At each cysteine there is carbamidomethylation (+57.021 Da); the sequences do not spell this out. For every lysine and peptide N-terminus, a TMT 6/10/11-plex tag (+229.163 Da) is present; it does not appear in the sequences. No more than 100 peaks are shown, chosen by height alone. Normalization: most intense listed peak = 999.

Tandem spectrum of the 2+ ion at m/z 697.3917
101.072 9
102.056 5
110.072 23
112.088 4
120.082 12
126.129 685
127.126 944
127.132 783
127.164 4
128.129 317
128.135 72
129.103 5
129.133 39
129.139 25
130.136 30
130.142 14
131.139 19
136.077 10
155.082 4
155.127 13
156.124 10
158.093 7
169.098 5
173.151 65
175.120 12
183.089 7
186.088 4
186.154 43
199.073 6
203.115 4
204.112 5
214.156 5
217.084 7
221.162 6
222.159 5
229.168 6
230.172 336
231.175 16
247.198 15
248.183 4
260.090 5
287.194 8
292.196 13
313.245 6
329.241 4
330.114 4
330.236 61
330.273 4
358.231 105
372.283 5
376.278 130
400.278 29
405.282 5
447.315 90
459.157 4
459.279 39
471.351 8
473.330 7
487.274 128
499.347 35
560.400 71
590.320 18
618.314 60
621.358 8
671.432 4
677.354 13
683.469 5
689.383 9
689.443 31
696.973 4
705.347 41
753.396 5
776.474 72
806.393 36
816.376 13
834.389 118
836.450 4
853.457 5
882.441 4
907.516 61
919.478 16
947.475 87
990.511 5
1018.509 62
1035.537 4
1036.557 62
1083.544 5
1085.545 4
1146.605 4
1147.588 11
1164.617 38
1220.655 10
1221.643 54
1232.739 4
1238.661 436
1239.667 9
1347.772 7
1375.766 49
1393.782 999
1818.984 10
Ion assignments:
376.278	y1
447.315	y2
560.400	y3
689.443	y4
776.474	y5
907.516	y6
1036.557	y7
358.231	b1
487.274	b2
618.314	b3
705.347	b4
834.389	b5
947.475	b6
1018.509	b7
671.432	y4-H2O
816.376	b5-H2O
330.236	a1
459.279	a2
590.320	a3
677.354	a4
806.393	a5
919.478	a6
990.511	a7
1393.782	precursor
101.072	Imm-Q
102.056	Imm-E
230.172	intact tag
126.129	reporter ion
127.126	reporter ion
127.132	reporter ion
128.129	reporter ion
128.135	reporter ion
129.133	reporter ion
129.139	reporter ion
130.136	reporter ion
130.142	reporter ion
131.139	reporter ion
231.175	intact tag+i
Sequences that fit: {"QEMSELAK": 0.99}
Monoisotopic mass: 1392.7688 Da
Precursor error: +0.0 ppm
Matched intensity: 83%
Bond coverage: 7 of 7
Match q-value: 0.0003
Precursor neutral mass: 1392.769 Da
Order not fixed by the main ion series: none

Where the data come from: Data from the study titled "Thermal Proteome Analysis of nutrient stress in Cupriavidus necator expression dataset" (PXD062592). The material is from Cupriavidus necator H16. Experimental condition: strain: H16; material: cells. The digest was prepared with trypsin. Run on Q Exactive. Charge deconvolution was applied to those fragments whose charge was readable.